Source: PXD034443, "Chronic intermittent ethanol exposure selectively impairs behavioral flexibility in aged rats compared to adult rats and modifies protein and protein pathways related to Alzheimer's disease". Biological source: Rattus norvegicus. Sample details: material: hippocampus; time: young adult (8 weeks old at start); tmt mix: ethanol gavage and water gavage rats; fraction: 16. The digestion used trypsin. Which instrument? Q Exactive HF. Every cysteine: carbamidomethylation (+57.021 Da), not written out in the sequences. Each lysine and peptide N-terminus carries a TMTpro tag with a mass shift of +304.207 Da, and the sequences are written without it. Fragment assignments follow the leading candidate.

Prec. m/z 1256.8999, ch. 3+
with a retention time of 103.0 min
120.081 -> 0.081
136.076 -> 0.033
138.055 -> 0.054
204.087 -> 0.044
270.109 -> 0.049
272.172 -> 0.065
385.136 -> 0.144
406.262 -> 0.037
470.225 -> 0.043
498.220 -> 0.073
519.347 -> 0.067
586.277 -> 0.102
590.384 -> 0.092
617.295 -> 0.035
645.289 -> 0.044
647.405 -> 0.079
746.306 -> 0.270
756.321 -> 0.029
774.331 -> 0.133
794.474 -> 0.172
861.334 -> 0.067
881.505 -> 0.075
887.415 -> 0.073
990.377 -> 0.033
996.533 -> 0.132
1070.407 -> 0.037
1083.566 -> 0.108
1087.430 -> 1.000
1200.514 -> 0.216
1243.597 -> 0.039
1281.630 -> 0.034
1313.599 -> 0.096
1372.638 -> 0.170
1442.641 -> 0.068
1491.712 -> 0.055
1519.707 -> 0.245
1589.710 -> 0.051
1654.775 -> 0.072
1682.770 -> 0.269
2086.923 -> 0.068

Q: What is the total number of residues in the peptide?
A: Number of residues: 30.

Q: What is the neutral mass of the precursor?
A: Multiplying (m/z − 1.00728) by 3 gives a neutral mass of 3767.678 Da.

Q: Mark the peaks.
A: 272.172 y(2), 586.277 y(5), 746.306 y(6), 861.334 y(7), 990.377 y(8), 1087.430 y(9), 1200.514 y(10), 1313.599 y(11), 1442.641 y(12), 1589.710 y(13), 2086.923 y(18), 406.262 b(1), 519.347 b(2), 590.384 b(3), 647.405 b(4), 794.474 b(5), 881.505 b(6), 996.533 b(7), 1083.566 b(8), 1243.597 b(9), 1372.638 b(10), 1519.707 b(11), 1682.770 b(12), 1070.407 y(9)-NH3, 1491.712 a(11), 1654.775 a(12), 270.109 int. PGD, 385.136 int. PGDD, 498.220 int. PGDDL, 645.289 int. PGDDLF, 120.081 immonium F, 136.076 immonium Y

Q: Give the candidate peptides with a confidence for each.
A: TIAGFSDSCEFYPGDDLFELLPEDCPGCPR [99%]

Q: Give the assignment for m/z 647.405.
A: The ion b(4) accounts for m/z 647.405: the first 4 residues (TIAG), charge 1+.

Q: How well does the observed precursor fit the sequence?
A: That is an error of +0.6 ppm, since the calculated m/z is 1256.8991.